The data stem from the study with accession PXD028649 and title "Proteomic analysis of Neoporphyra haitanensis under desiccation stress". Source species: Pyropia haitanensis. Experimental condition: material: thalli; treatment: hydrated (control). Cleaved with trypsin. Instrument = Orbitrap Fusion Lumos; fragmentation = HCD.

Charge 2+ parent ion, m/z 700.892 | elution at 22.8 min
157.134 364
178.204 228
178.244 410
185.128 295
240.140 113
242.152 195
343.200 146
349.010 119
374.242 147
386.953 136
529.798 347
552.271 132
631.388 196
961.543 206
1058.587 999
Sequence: ALGTPGSSVSVAVQK
Est. probability: 90%
Alternatives: none
Modified residues: none
Monoisotopic mass: 1399.7671 Da
Backbone bonds with an ion: 6 of 14
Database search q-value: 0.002
Neutral mass: 1399.769 Da
Peptide ends: one end was not made by the enzyme
Assignments:
157.134 364 a2
178.204 228 none
178.244 410 none
185.128 295 b2
240.140 113 none
242.152 195 b3
343.200 146 b4
349.010 119 none
374.242 147 y3
386.953 136 none
529.798 347 y11²⁺
552.271 132 none
631.388 196 y6
961.543 206 y10
1058.587 999 y11